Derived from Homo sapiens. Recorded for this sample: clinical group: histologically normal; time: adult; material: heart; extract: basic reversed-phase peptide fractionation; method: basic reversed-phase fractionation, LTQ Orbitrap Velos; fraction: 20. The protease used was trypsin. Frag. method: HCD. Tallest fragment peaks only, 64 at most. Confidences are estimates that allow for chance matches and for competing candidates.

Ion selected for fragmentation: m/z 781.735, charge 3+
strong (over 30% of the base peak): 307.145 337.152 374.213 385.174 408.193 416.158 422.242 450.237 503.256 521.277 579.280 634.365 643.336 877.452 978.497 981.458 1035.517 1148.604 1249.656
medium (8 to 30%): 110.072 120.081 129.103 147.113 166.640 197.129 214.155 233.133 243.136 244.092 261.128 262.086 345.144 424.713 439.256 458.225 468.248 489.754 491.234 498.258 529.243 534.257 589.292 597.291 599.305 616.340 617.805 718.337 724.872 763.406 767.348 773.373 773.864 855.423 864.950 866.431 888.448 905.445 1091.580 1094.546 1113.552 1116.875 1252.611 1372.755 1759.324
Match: EPQIEPTADLTGITNQ[+0.9840]LITC[+57.0215]K - 0.95
Chemical formula: C100H167N25O37S
Theoretical neutral mass: 2342.1675 Da
Share of listed intensity explained: 62%
Backbone bonds with an ion: 15 of 20
Source protein: Titin (TTN, Q8WZ42)
Position in protein: 29567-29587
Species: Homo sapiens
Observed mass: 2342.183 Da
Ion assignments: 408.193 y3+ | 978.497 y8+ | 337.152 b3-H2O+ | 1148.604 y10+ | 981.458 b9+ | 579.280 b5-H2O+ | 877.452 y7+ | 450.237 b4-H2O+ | 634.365 y5+ | 307.145 y2+ | 1249.656 y11+ | 385.174 PTAD internal | 521.277 y4+ | 763.406 y6+ | 597.291 b5+ | 1252.611 b12+ | 489.754 y8++ | 243.136 IE internal | 1091.580 y9+ | 864.950 y16-H2O++ | 468.248 b4+ | 1094.546 b10+ | 599.305 PTADLT internal | 147.113 y1+ | 129.103 y1-H2O+ | 244.092 NQ[+0.9840] internal | 458.225 ITNQ[+0.9840] internal | 498.258 PTADL internal | 262.086 TC[+57.0215] internal | 345.144 TNQ[+0.9840] internal | 866.431 b8+